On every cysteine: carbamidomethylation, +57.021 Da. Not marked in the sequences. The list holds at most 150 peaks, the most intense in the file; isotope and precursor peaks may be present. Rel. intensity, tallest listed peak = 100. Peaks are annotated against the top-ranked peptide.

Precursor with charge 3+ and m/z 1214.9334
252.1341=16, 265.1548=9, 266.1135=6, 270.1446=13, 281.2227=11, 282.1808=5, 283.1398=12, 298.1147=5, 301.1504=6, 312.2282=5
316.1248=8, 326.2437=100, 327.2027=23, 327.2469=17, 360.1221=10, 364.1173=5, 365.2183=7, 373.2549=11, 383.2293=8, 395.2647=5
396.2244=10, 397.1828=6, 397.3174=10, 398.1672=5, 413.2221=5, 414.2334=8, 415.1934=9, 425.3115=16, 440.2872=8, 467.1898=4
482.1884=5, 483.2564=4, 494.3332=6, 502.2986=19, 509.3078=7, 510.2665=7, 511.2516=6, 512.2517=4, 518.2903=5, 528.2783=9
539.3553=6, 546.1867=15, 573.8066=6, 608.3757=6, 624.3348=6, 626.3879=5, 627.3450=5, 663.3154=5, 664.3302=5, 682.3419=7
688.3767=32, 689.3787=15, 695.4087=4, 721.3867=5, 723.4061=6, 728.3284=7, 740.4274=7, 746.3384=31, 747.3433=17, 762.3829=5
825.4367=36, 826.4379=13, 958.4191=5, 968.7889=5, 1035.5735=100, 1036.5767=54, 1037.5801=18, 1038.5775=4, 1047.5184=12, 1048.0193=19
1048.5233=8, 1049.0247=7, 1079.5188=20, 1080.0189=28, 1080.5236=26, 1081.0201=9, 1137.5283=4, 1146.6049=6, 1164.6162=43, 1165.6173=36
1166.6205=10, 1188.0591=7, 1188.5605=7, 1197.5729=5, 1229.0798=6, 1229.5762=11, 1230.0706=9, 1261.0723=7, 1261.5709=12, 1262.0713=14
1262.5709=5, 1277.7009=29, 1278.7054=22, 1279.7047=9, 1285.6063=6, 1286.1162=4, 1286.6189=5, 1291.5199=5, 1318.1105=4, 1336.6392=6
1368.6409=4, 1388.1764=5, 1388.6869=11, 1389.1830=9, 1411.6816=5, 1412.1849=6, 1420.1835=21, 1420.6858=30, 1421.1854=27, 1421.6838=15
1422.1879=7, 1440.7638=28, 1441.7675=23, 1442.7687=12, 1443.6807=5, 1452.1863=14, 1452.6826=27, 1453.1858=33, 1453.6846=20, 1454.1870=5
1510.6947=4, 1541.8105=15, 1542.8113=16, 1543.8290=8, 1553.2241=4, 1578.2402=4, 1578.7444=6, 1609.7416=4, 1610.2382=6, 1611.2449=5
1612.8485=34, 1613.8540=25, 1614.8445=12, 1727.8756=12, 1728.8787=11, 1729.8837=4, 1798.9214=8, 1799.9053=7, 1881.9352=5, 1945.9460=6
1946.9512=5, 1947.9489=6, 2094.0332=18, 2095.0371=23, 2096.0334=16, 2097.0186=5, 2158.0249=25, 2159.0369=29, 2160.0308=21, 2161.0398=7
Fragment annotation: 373.2549 = y(3), 502.2986 = y(4), 688.3767 = y(5), 825.4367 = y(6), 413.2221 = y(6)^2, 1035.5735 = y(8), 518.2903 = y(8)^2, 1164.6162 = y(9), 1277.7009 = y(10), 1440.7638 = y(11), 1541.8105 = y(12), 1612.8485 = y(13), 1727.8756 = y(14), 1798.9214 = y(15), 1945.9460 = y(16), 2158.0249 = y(18), 1079.5188 = y(18)^2, 1261.0723 = y(21)^2, 1452.1863 = y(25)^2, 1609.7416 = y(28)^2, 326.2437 = b(3), 425.3115 = b(4), 539.3553 = b(5), 626.3879 = b(6), 740.4274 = b(7), 1146.6049 = y(9)-H2O, 573.8066 = y(9)-H2O^2, 2094.0332 = y(18)-CH4SO, 1047.5184 = y(18)-CH4SO^2, 1229.0798 = y(21)-CH4SO^2, 1420.1835 = y(25)-CH4SO^2, 1443.6807 = y(25)-NH3^2, 608.3757 = b(6)-H2O, 723.4061 = b(7)-NH3, 397.3174 = a(4), 252.1341 = PAT-H2O internal, 270.1446 = PAT internal, 283.1398 = NPA internal, 298.1147 = NSN-H2O internal, 301.1504 = VNS internal, 316.1248 = NSN internal, 327.2027 = LVN internal, 360.1221 = PDM(ox) internal, 364.1173 = M(ox)TD internal, 383.2293 = PATI internal, 414.2334 = LVNS internal, 415.1934 = VNSN internal, 440.2872 = ILVN internal, 546.1867 = PDM(ox)AD internal, 327.2469 = b(3) isotope, 689.3787 = y(5) isotope, 826.4379 = y(6) isotope, 1036.5767 = y(8) isotope, 1037.5801 = y(8) 2nd isotope, 1038.5775 = y(8) 3rd isotope, 1048.0193 = y(18)-CH4SO^2 isotope, 1048.5233 = y(18)-CH4SO^2 2nd isotope, 1049.0247 = y(18)-CH4SO^2 3rd isotope, 1080.0189 = y(18)^2 isotope, 1080.5236 = y(18)^2 2nd isotope, 1081.0201 = y(18)^2 3rd isotope, 1165.6173 = y(9) isotope, 1166.6205 = y(9) 2nd isotope, 1229.5762 = y(21)-CH4SO^2 isotope, 1230.0706 = y(21)-CH4SO^2 2nd isotope, 1261.5709 = y(21)^2 isotope, 1262.0713 = y(21)^2 2nd isotope, 1262.5709 = y(21)^2 3rd isotope, 1278.7054 = y(10) isotope, 1279.7047 = y(10) 2nd isotope, 1420.6858 = y(25)-CH4SO^2 isotope, 1421.1854 = y(25)-CH4SO^2 2nd isotope, 1421.6838 = y(25)-CH4SO^2 3rd isotope, 1441.7675 = y(11) isotope, 1442.7687 = y(11) 2nd isotope, 1452.6826 = y(25)^2 isotope, 1453.1858 = y(25)^2 2nd isotope, 1453.6846 = y(25)^2 3rd isotope, 1542.8113 = y(12) isotope, 1610.2382 = y(28)^2 isotope, 1613.8540 = y(13) isotope, 1614.8445 = y(13) 2nd isotope, 1728.8787 = y(14) isotope, 1729.8837 = y(14) 2nd isotope, 1946.9512 = y(16) isotope, 1947.9489 = y(16) 2nd isotope, 2095.0371 = y(18)-CH4SO isotope, 2096.0334 = y(18)-CH4SO 2nd isotope, 2159.0369 = y(18) isotope, 2160.0308 = y(18) 2nd isotope, 2161.0398 = y(18) 3rd isotope
Sequence: VILVNSNPATIM(ox)TDPDM(ox)ADATYIEPIHWEVVR - 0.99
PTMs: oxidation on M12 and oxidation on M17; Theoretical neutral mass: 3641.7746 Da; Intensity explained: 80%; Bond coverage: 20 of 31; Protein: Carbamoyl phosphate synthase large chain (carB, B6END0); Residues the ladder does not order: V1-L3, P8-I11, M12-D14, P15-D16, P25-I26, V30-R32

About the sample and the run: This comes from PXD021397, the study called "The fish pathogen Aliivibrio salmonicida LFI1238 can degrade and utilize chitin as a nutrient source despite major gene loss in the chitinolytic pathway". Species: Aliivibrio salmonicida LFI1238. The digestion used trypsin. Spectra were acquired by HCD fragmentation; the instrument was Q Exactive.